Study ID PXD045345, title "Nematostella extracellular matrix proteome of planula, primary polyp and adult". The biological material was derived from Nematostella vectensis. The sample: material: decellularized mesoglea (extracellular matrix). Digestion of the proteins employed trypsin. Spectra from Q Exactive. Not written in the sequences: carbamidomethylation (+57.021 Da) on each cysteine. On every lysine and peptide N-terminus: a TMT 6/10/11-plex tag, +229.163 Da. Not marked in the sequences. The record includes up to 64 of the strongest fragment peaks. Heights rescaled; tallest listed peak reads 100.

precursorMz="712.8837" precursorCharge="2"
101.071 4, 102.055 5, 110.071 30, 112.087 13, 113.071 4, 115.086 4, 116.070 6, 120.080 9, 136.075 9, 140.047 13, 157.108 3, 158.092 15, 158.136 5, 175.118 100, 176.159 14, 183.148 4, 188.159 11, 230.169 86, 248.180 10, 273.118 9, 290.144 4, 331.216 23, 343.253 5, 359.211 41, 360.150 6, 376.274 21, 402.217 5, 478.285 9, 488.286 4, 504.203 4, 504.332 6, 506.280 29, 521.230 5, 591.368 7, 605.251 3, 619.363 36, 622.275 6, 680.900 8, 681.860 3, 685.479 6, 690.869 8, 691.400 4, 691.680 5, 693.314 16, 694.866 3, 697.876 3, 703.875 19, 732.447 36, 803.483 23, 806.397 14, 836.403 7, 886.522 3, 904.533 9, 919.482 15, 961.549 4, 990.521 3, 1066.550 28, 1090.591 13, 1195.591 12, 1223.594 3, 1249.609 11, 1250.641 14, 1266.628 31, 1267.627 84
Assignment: EFLLATGSSDR (secure)
Molecular formula: C59[13C]4H102N15[15N]O21; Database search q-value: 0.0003; Source protein: Katanin p80 WD40 repeat-containing subunit B1 (KATNB1, A7SV12); Residues: 199-209; Species: Nematostella vectensis
Assignments: 175.118 y1, 230.169 cleaved tag, 359.211 b1, 732.447 b4, 619.363 b3, 506.280 b2, 1066.550 y10, 803.483 b5, 331.216 a1, 703.875 precursor-18^2+, 693.314 y7, 158.092 y1-17, 919.482 y9, 806.397 y8, 1250.641 b10, 112.087 imm(R-17), 120.080 imm(F), 478.285 a2, 273.118 y2-17, 904.533 b6, 591.368 a3, 360.150 y3-17, 622.275 y6, 521.230 y5, 102.055 imm(E), 290.144 y2, 961.549 b7, 504.203 y5-17, 886.522 b6-18, 157.108 y1-18, 605.251 y6-17